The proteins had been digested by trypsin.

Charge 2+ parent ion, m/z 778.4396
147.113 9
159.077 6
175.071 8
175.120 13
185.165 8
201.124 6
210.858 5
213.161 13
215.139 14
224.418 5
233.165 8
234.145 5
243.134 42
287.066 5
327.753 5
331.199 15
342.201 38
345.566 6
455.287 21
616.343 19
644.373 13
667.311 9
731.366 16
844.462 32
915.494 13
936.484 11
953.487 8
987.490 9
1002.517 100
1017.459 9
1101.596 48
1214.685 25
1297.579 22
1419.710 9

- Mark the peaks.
  175.120 = y1, 616.343 = y5, 731.366 = y6, 844.462 = y7, 915.494 = y8, 1002.517 = y9, 1101.596 = y10, 1214.685 = y11, 243.134 = b2, 342.201 = b3, 455.287 = b4, 215.139 = a2, 159.077 = int. SA, 185.165 = int. VL-CO, 213.161 = int. VL

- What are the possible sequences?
    IEVLVSALDAEQLR	secure

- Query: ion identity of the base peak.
  The identity of the m/z 1002.517 peak is y9: the last 9 residues (SALDAEQLR), charge 1+.